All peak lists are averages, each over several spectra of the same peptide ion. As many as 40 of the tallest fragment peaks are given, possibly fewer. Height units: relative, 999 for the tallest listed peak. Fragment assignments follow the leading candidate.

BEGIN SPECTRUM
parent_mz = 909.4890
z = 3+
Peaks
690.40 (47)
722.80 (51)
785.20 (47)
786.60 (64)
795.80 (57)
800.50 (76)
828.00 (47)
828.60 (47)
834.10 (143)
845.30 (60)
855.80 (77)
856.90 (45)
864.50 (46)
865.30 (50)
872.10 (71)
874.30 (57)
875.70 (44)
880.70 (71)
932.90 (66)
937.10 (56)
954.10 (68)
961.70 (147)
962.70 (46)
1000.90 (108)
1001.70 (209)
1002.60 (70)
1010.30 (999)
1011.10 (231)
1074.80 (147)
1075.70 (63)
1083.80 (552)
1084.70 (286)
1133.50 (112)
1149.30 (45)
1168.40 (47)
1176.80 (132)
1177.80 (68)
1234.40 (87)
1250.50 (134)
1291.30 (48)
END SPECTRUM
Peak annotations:
800.50 y16++
961.70 y19++ +GHQ
1010.30 y20++ +P
1083.80 y21++ +F
1133.50 y22++ +V
1176.80 y23++ +S
1250.50 y24++ +F
834.10 y24+++
1149.30 b22++
1234.40 b24++ +VA
1074.80 y21-H2O++
690.40 b6-H2O
1000.90 y10 or y20-H2O++
Leading candidate: INFSVFPGHQGGPHNHTITALAVALK (99%)
PTMs: none; Formula: C125H192N36O33; Calculated monoisotopic mass: 2725.4453 Da; Cleavages seen: 9 of 25; Protein's organism: Schizosaccharomyces pombe; Residues the ladder does not order: I1-N2, G8-Q10, G11-A22, V23-A24, L25-K26

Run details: The sample is from Schizosaccharomyces pombe. The fragments were produced by CID. The fragment scans are low resolution (about ±0.5 m/z).